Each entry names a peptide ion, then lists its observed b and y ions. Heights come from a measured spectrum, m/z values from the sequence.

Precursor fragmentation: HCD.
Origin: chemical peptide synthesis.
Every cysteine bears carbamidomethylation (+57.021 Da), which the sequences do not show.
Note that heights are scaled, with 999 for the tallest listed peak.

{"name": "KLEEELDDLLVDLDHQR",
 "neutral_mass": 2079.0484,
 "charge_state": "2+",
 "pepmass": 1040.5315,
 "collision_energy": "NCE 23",
 "data": {"175.119": [190, "y1"], "440.236": [960, "y3"], "500.271": [183, "b4"], "555.263": [214, "y4"], "668.347": [845, "y5"], "742.398": [200, "b6"], "783.374": [999, "y6"], "857.425": [720, "b7"], "882.443": [624, "y7"], "919.942": [511, "y15^2+"], "972.452": [678, "b8"], "976.484": [678, "y16^2+"], "995.527": [205, "y8"], "1085.536": [431, "b9"], "1108.611": [637, "y9"], "1198.620": [445, "b10"], "1223.638": [791, "y10"], "1297.689": [714, "b11"], "1412.716": [469, "b12"], "1640.827": [182, "b14"]}}

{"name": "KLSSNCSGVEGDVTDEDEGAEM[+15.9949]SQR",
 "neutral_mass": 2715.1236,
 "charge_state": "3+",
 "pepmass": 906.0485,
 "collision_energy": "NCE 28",
 "data": {"175.119": [219, "y1"], "242.186": [102, "b2"], "303.178": [130, "y2"], "329.218": [68, "b3"], "390.210": [324, "y3"], "519.711": [37, "y9^2+"], "530.293": [59, "b5"], "531.748": [107, "b10^2+"], "537.245": [358, "y4"], "617.772": [291, "b12^2+"], "666.288": [402, "y5"], "667.306": [303, "b13^2+"], "690.324": [104, "b6"], "692.270": [80, "y12^2+"], "717.830": [192, "b14^2+"], "737.325": [277, "y6"], "775.344": [50, "b15^2+"], "777.356": [141, "b7"], "794.346": [999, "y7"], "834.377": [251, "b8"], "923.389": [402, "y8"], "933.446": [635, "b9"], "1038.416": [426, "y9"], "1062.488": [345, "b10"], "1119.510": [75, "b11"], "1167.458": [264, "y10"], "1234.537": [497, "b12"], "1282.485": [356, "y11"], "1333.605": [271, "b13"], "1383.533": [407, "y12"], "1434.653": [62, "b14"]}}

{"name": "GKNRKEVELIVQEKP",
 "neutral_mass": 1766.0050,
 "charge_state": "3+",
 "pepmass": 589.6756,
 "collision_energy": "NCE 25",
 "data": {"116.071": [391, "y1"], "186.124": [18, "b2"], "244.166": [57, "y2"], "292.685": [17, "b5^2+"], "357.206": [15, "b6^2+"], "357.213": [15, "y6^2+"], "373.208": [23, "y3"], "406.741": [96, "b7^2+"], "413.755": [13, "y7^2+"], "471.262": [162, "b8^2+"], "501.267": [61, "y4"], "527.804": [286, "b9^2+"], "527.811": [286, "y9^2+"], "584.346": [565, "b10^2+"], "600.335": [154, "y5"], "633.880": [264, "b11^2+"], "656.380": [12, "y11^2+"], "697.909": [387, "b12^2+"], "713.405": [119, "b6"], "713.419": [119, "y6"], "762.431": [999, "b13^2+"], "791.452": [43, "y13^2+"], "812.474": [15, "b7"], "826.478": [685, "b14^2+"], "955.546": [34, "y8"], "1054.600": [27, "b9"], "1054.614": [27, "y9"], "1167.684": [30, "b10"]}}

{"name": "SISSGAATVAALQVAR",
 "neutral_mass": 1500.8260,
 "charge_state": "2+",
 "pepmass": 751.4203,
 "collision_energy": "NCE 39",
 "data": {"175.119": [565, "y1"], "201.123": [631, "b2"], "246.156": [194, "y2"], "288.155": [119, "b3"], "345.224": [165, "y3"], "375.187": [7, "b4"], "432.209": [18, "b5"], "473.283": [193, "y4"], "503.246": [18, "b6"], "574.283": [17, "b7"], "586.367": [241, "y5"], "657.404": [410, "y6"], "728.441": [999, "y7"], "827.510": [542, "y8"], "928.557": [710, "y9"], "999.595": [602, "y10"], "1070.632": [183, "y11"], "1127.653": [310, "y12"], "1214.685": [191, "y13"], "1301.717": [378, "y14"]}}

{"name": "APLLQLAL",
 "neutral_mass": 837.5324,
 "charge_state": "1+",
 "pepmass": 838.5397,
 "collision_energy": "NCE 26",
 "data": {"132.102": [4, "y1"], "169.097": [33, "b2"], "203.139": [17, "y2"], "282.181": [150, "b3"], "316.223": [25, "y3"], "395.265": [207, "b4"], "444.282": [160, "y4"], "523.324": [660, "b5"], "557.366": [72, "y5"], "636.408": [999, "b6"], "670.450": [9, "y6"], "707.445": [744, "b7"], "767.503": [46, "y7"]}}